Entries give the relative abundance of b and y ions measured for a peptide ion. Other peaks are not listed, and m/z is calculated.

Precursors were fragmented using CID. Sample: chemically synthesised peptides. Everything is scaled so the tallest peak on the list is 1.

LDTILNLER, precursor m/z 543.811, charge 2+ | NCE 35
m/z 175.119 intensiteit 0.030 <y1>
m/z 229.118 intensiteit 0.130 <b2>
m/z 304.162 intensiteit 0.140 <y2>
m/z 330.166 intensiteit 0.130 <b3>
m/z 379.232 intensiteit 0.020 <y6^2+>
m/z 417.246 intensiteit 0.100 <y3>
m/z 429.756 intensiteit 0.140 <y7^2+>
m/z 443.250 intensiteit 0.190 <b4>
m/z 531.289 intensiteit 0.400 <y4>
m/z 556.334 intensiteit 0.130 <b5>
m/z 644.373 intensiteit 1.000 <y5>
m/z 670.377 intensiteit 0.040 <b6>
m/z 757.457 intensiteit 0.190 <y6>
m/z 783.461 intensiteit 0.060 <b7>
m/z 858.504 intensiteit 0.420 <y7>
m/z 912.504 intensiteit 0.050 <b8>
m/z 973.531 intensiteit 0.040 <y8>

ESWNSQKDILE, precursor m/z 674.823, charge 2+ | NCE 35
m/z 261.145 intensiteit 0.300 <y2>
m/z 374.229 intensiteit 0.020 <y3>
m/z 488.212 intensiteit 0.060 <b8^2+>
m/z 489.255 intensiteit 0.040 <y4>
m/z 517.204 intensiteit 0.220 <b4>
m/z 544.754 intensiteit 0.380 <b9^2+>
m/z 566.785 intensiteit 0.090 <y9^2+>
m/z 601.296 intensiteit 1.000 <b10^2+>
m/z 604.236 intensiteit 0.040 <b5>
m/z 610.301 intensiteit 0.030 <y10^2+>
m/z 617.350 intensiteit 0.130 <y5>
m/z 732.295 intensiteit 0.140 <b6>
m/z 745.409 intensiteit 0.070 <y6>
m/z 832.441 intensiteit 0.190 <y7>
m/z 860.390 intensiteit 0.050 <b7>
m/z 946.484 intensiteit 0.070 <y8>
m/z 975.417 intensiteit 0.110 <b8>
m/z 1088.501 intensiteit 0.920 <b9>
m/z 1132.563 intensiteit 0.020 <y9>
m/z 1201.585 intensiteit 0.210 <b10>

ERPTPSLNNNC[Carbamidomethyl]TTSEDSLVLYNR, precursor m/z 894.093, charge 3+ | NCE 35
m/z 286.151 intensiteit 0.031 <b2>
m/z 289.162 intensiteit 0.094 <y2>
m/z 383.204 intensiteit 0.031 <b3>
m/z 452.225 intensiteit 0.453 <y3>
m/z 484.251 intensiteit 0.078 <b4>
m/z 554.785 intensiteit 0.031 <y9^2+>
m/z 562.278 intensiteit 0.078 <b10^2+>
m/z 565.309 intensiteit 1.000 <y4>
m/z 581.304 intensiteit 0.047 <b5>
m/z 598.301 intensiteit 0.031 <y10^2+>
m/z 642.294 intensiteit 0.078 <b11^2+>
m/z 648.825 intensiteit 0.031 <y11^2+>
m/z 664.378 intensiteit 0.672 <y5>
m/z 668.336 intensiteit 0.031 <b6>
m/z 692.817 intensiteit 0.094 <b12^2+>
m/z 699.349 intensiteit 0.047 <y12^2+>
m/z 743.341 intensiteit 0.156 <b13^2+>
m/z 777.462 intensiteit 0.203 <y6>
m/z 779.364 intensiteit 0.094 <y13^2+>
m/z 781.420 intensiteit 0.141 <b7>
m/z 786.857 intensiteit 0.062 <b14^2+>
m/z 836.386 intensiteit 0.047 <y14^2+>
m/z 851.378 intensiteit 0.172 <b15^2+>
m/z 864.494 intensiteit 0.250 <y7>
m/z 908.892 intensiteit 0.078 <b16^2+>
m/z 950.429 intensiteit 0.078 <y16^2+>
m/z 952.408 intensiteit 0.078 <b17^2+>
m/z 979.521 intensiteit 0.312 <y8>
m/z 1009.506 intensiteit 0.484 <b9>
m/z 1050.487 intensiteit 0.109 <y18^2+>
m/z 1058.484 intensiteit 0.672 <b19^2+>
m/z 1099.013 intensiteit 0.219 <y19^2+>
m/z 1108.563 intensiteit 0.250 <y9>
m/z 1115.026 intensiteit 0.453 <b20^2+>
m/z 1123.549 intensiteit 0.062 <b10>
m/z 1149.537 intensiteit 0.016 <y20^2+>
m/z 1195.595 intensiteit 0.359 <y10>
m/z 1196.558 intensiteit 0.344 <b21^2+>
m/z 1198.063 intensiteit 0.188 <y21^2+>
m/z 1253.579 intensiteit 0.125 <b22^2+>
m/z 1283.580 intensiteit 0.047 <b11>
m/z 1296.643 intensiteit 0.234 <y11>
m/z 1384.627 intensiteit 0.047 <b12>
m/z 1397.691 intensiteit 0.109 <y12>
m/z 1557.721 intensiteit 0.047 <y13>

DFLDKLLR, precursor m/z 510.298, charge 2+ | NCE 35
m/z 175.119 intensiteit 0.090 <y1>
m/z 263.103 intensiteit 0.260 <b2>
m/z 265.195 intensiteit 0.030 <y4^2+>
m/z 288.203 intensiteit 0.090 <y2>
m/z 322.708 intensiteit 0.040 <y5^2+>
m/z 376.187 intensiteit 0.060 <b3>
m/z 379.250 intensiteit 0.400 <y6^2+>
m/z 401.287 intensiteit 0.200 <y3>
m/z 452.784 intensiteit 1.000 <y7^2+>
m/z 491.214 intensiteit 0.060 <b4>
m/z 529.382 intensiteit 0.330 <y4>
m/z 644.409 intensiteit 0.570 <y5>
m/z 732.393 intensiteit 0.040 <b6>
m/z 757.493 intensiteit 0.320 <y6>
m/z 845.477 intensiteit 0.040 <b7>